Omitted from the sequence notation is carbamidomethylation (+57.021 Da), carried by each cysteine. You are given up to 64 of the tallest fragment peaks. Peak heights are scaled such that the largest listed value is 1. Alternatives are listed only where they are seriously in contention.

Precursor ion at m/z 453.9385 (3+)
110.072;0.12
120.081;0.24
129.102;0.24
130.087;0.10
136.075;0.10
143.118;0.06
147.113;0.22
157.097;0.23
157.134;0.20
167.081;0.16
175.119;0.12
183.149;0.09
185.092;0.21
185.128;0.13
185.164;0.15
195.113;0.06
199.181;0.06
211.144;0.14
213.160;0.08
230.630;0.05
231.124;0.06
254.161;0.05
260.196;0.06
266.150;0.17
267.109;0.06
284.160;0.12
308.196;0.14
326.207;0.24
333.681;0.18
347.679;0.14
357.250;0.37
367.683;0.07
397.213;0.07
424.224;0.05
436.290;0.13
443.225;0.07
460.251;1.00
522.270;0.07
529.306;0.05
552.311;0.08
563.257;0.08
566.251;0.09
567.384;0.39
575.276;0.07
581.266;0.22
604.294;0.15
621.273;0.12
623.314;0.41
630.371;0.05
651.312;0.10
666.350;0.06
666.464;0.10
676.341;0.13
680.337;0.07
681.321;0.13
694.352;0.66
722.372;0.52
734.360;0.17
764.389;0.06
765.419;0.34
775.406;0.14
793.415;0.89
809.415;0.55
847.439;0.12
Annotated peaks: 147.11 (y1 +K), 260.20 (y2 +I), 357.25 (y3 +P), 567.38 (y5 +IP), 581.27 (b5), 694.35 (b6 +L), 347.68 (b6 2+), 793.42 (b7 +V), 397.21 (b7 2+), 129.10 (y1-H2O), 130.09 (y1-NH3), 436.29 (y4-H2O), 563.26 (b5-H2O), 676.34 (b6-H2O), 775.41 (b7-H2O), 765.42 (a7), 308.20 (internal IPP), 110.07 (imm. H)
Interpretation: KHEGELVIPPIK (prob. 99%)
PTMs: none; Theoretical neutral mass: 1358.7922 Da; Share of listed intensity explained: 38%; Bonds covered: 6 of 11; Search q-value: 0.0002; Protein match: Uncharacterized protein (SMACR_07760, A0A8S8ZPT6); Organism: Sordaria macrospora

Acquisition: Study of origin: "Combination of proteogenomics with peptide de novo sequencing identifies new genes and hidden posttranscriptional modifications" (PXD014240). Species sampled: Sordaria macrospora. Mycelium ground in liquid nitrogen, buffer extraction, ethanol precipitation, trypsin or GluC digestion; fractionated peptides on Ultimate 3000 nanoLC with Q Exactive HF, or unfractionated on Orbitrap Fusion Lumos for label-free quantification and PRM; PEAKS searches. Recorded for this sample: strain: R19027 (wild type); genotype: wild type; genome: PRJNA391581; material: mycelium; time: 7 days; medium: BMM liquid medium; method: trypsin digestion, pH 8. Proteins were proteolysed with trypsin.